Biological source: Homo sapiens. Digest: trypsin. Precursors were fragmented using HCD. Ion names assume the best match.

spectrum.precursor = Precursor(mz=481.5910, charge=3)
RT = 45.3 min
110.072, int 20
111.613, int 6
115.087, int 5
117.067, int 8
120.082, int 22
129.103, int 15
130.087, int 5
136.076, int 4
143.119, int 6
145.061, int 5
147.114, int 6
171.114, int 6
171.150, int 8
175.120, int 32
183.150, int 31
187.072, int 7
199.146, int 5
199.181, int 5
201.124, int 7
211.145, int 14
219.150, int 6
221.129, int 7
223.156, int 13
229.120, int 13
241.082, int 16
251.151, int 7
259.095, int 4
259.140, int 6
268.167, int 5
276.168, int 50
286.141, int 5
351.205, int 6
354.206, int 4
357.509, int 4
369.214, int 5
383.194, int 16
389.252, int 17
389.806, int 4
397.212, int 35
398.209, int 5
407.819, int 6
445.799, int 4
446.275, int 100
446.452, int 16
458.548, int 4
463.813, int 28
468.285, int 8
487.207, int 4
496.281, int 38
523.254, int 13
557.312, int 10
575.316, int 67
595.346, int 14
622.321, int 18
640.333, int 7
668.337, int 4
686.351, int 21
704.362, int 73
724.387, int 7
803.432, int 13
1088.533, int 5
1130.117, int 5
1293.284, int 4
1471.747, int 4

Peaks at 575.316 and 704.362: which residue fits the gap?
gap=129.046; residue=glutamate (E); residue mass=129.043

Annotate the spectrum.
a2 at 117.067 | int(LG-CO) at 143.119 | b2 at 145.061 | int(LG) at 171.114 | int(VV-CO) at 171.150 | y1 at 175.120 | int(PL-CO) at 183.150 | int(GE) at 187.072 | int(VV) at 199.146 | int(EV-CO) at 201.124 | int(PL) at 211.145 | int(EV) at 229.120 | int(EQ[+0.9840]-H2O) at 241.082 | int(EQ[+0.9840]) at 259.095 | y2-NH3 at 259.140 | int(PLG) at 268.167 | y2 at 276.168 | int(GEV) at 286.141 | y3 at 389.252 | int(PLGE) at 397.212 | y4 at 446.275 | int(PLGEV) at 496.281 | b6-H2O at 523.254 | y5-H2O at 557.312 | y5 at 575.316 | int(PLGEVV) at 595.346 | b7-H2O at 622.321 | b7 at 640.333 | y6-H2O at 686.351 | y6 at 704.362 | y7 at 803.432

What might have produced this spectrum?
GSPLGEVVEQ[+0.9840]GITR, probability 99%

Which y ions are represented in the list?
y1, y2, y3, y4, y5, y6 and y7.

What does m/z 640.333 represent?
m/z: 640.333 | Ion: b7 | Description: the first 7 residues (GSPLGEV), charge 1+